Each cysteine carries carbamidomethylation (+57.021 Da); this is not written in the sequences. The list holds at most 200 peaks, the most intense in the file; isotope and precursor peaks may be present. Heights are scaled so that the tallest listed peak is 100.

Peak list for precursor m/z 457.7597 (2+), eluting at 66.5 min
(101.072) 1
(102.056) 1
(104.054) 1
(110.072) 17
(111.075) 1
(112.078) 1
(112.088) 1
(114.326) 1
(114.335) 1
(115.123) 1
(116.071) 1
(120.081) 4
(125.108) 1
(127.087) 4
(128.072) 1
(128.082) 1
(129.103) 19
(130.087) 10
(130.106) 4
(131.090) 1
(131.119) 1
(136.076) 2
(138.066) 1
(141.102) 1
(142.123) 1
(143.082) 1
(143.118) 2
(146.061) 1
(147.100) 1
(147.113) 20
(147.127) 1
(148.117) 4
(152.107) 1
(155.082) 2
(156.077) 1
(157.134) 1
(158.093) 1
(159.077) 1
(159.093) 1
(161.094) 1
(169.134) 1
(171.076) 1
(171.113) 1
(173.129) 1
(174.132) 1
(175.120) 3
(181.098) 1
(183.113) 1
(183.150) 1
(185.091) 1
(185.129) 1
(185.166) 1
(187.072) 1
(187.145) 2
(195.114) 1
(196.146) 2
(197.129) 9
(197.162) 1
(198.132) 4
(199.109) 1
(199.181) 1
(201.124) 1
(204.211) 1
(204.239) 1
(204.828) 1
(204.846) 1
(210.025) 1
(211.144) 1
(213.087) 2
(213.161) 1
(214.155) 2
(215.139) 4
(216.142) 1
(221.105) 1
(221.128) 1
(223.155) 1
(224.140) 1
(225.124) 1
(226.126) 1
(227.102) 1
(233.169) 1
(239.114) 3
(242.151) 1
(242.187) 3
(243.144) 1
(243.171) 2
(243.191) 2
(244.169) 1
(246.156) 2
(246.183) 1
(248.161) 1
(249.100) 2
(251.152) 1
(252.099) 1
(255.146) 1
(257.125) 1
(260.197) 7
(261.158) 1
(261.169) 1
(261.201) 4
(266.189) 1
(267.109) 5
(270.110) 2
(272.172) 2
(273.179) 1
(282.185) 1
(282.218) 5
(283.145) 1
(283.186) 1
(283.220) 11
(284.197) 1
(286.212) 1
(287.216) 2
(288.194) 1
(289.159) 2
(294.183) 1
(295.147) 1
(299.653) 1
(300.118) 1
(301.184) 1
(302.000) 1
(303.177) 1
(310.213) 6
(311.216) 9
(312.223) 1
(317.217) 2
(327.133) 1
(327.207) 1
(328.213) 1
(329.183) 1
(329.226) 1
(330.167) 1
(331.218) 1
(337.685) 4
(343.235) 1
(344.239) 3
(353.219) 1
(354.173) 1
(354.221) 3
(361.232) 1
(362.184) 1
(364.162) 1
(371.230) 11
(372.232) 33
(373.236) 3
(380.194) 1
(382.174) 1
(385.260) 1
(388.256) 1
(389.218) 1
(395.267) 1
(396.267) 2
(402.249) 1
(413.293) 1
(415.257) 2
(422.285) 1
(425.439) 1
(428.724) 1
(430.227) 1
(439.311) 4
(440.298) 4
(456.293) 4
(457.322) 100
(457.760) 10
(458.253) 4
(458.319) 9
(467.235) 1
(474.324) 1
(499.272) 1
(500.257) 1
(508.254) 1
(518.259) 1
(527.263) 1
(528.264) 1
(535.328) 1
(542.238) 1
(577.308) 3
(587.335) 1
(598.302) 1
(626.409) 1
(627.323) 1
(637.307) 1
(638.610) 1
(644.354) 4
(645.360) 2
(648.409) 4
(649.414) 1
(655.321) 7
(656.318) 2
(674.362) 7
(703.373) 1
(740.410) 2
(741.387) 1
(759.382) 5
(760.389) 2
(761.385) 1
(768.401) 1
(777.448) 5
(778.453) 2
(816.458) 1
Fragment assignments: 102.056: imm. E | 110.072: imm. H | 111.075: imm. H isotope | 120.081: imm. F | 129.103: y1-H2O | 130.087: y1-NH3 | 130.106: y1-H2O isotope | 131.090: y1-NH3 isotope | 147.113: y1 | 148.117: y1 isotope | 239.114: a2 | 242.151: AGI internal | 242.187: y2-H2O | 243.171: y2-NH3 | 249.100: b2-H2O | 260.197: y2 | 267.109: b2 | 299.653: b5 2+ | 317.217: y3 | 362.184: b3-H2O | 371.230: y4-NH3 | 380.194: b3 | 388.256: y4 | 389.218: LFAG internal | 457.760: prec 2+ | 527.263: b4 | 528.264: b4 isotope | 535.328: y5 | 598.302: b5 | 627.323: a6 | 637.307: b6-H2O | 648.409: y6 | 649.414: y6 isotope | 655.321: b6 | 740.410: a7 | 768.401: b7 | 777.448: y7 | 778.453: y7 isotope
Assignment: HELFAGIK (0.99)
PTMs: none
Share of listed intensity explained: 30%
Cleavages seen: 7 of 7
Protein match: Phenylalanine--tRNA ligase, mitochondrial (FARS2, O95363)
Location: 203-210
Precursor neutral mass: 913.505 Da
Order taken from the database: none

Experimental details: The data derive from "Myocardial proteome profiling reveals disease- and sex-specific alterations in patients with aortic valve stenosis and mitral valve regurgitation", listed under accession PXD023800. The biological material was derived from Homo sapiens. Sample conditions: run type: pooled QC; method: Q Exactive HF-X, label-free data-dependent acquisition, unfractionated. For digestion, trypsin was used. Precursor fragmentation: HCD.